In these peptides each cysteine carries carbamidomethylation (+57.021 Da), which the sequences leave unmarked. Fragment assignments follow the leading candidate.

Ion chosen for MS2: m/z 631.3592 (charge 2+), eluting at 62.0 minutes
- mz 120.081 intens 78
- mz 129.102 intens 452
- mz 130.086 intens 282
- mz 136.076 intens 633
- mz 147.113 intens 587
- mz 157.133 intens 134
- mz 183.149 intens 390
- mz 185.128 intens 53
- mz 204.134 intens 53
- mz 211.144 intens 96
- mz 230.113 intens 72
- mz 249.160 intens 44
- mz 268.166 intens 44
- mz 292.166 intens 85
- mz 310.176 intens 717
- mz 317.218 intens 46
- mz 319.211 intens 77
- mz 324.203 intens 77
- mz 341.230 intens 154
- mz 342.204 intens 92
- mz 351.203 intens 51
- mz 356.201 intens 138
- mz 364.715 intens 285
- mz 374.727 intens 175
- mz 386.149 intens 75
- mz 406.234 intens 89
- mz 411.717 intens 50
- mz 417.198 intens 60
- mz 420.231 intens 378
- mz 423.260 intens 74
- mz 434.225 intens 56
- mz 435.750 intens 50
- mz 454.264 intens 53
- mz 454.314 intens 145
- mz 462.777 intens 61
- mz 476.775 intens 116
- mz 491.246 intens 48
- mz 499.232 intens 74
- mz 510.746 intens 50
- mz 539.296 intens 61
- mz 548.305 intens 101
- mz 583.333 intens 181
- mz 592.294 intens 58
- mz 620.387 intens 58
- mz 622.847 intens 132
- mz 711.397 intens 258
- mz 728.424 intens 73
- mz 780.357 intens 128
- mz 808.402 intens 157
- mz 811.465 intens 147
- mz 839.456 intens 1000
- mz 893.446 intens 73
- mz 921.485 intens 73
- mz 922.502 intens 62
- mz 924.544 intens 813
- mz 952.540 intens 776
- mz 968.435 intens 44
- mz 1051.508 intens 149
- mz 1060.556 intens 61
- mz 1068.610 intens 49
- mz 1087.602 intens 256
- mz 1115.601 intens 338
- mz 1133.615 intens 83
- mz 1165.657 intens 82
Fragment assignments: 129.102 y1-H2O | 130.086 y1-NH3 | 136.076 immonium Y | 147.113 y1 | 157.133 a2 | 183.149 int(LP-CO) | 185.128 b2 | 211.144 int(LP) | 292.166 y2-H2O | 310.176 y2 | 324.203 b3-NH3 | 341.230 b3 | 356.201 b6++ | 386.149 int(PCQ) | 406.234 y3-NH3 | 411.717 b7-NH3++ | 420.231 b7++ | 423.260 y3 | 454.314 b4 | 476.775 b8++ | 499.232 int(LPCQ) | 539.296 y8++ | 622.847 p-NH3++ | 711.397 b6 | 808.402 y6 | 811.465 a7 | 839.456 b7 | 921.485 y7 | 924.544 a8 | 952.540 b8 | 1060.556 y8-NH3 | 1087.602 a9 | 1115.601 b9
Interpretation: ALRLPCQIYK [99%]
Modified residues: only the fixed ones
Matched intensity: 78%
Species: Trichoplusia ni
Observed mass: 1260.704 Da
Order taken from the database: A1-L2, P5-C6

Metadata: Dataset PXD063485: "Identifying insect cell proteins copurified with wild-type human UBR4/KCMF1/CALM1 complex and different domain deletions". Taxonomy: Trichoplusia ni. Cleaved with trypsin. Instrument: Orbitrap Exploris 480 (fragmentation by HCD).